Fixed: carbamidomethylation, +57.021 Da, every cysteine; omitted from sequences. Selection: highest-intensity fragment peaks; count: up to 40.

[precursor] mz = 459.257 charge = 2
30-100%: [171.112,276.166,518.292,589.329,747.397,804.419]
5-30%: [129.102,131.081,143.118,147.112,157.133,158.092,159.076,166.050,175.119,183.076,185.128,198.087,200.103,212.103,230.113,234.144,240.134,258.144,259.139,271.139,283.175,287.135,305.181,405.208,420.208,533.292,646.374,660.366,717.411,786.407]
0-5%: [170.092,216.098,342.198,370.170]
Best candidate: IGSAAIETR (99%)
Modifications: none
Calculated monoisotopic mass: 916.4978 Da
Bond coverage: 8 of 8
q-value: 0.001
Neutral mass: 916.499 Da
Termini: one end was not made by the enzyme
Residues the ladder does not order: none
Assigned peaks:
| m/z | ion |
|---|---|
| 131.081 | int SA-CO |
| 143.118 | a2 |
| 157.133 | int AI-CO |
| 158.092 | y1-NH3 |
| 159.076 | int SA |
| 171.112 | b2 |
| 175.119 | y1 |
| 185.128 | int AI |
| 198.087 | int GSA-H2O |
| 212.103 | int SAA-H2O |
| 216.098 | int GSA |
| 230.113 | int SAA |
| 240.134 | b3-H2O |
| 258.144 | b3 |
| 259.139 | y2-NH3 |
| 276.166 | y2 |
| 287.135 | int GSAA |
| 405.208 | y3 |
| 518.292 | y4 |
| 589.329 | y5 |
| 660.366 | y6 |
| 747.397 | y7 |
| 786.407 | y8-H2O |
| 804.419 | y8 |

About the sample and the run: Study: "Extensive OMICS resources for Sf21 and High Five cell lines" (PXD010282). The study's record names Spodoptera frugiperda and Trichoplusia ni. Recorded for this sample: strain: Sf21; material: cells; extract: tryptic peptides, high pH reversed-phase prefractionated; method: MaxQuant Andromeda peak list, HCD FTMS. Enzymatic digestion was performed using trypsin. The software merged each recognised isotope cluster into one peak at charge 1.